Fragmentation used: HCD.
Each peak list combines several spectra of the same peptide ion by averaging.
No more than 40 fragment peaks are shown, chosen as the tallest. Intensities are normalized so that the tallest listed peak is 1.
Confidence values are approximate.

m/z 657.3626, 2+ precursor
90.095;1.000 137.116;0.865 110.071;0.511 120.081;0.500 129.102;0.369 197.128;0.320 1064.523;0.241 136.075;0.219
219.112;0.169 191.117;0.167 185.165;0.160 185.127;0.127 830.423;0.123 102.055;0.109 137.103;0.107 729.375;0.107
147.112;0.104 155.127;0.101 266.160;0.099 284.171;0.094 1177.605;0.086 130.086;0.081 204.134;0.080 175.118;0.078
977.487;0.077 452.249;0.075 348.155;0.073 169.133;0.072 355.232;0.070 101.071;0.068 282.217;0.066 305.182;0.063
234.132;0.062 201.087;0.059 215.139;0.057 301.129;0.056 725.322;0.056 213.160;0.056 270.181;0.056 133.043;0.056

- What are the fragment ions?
  - 102.055: imm E
- 120.081: imm F
- 185.127: y1
- 355.232: y3
- 977.487: y9
- 1064.523: y10
- 1177.605: y11

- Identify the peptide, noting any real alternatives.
  K(+8)LSFTGSTEIGR(+10), 99%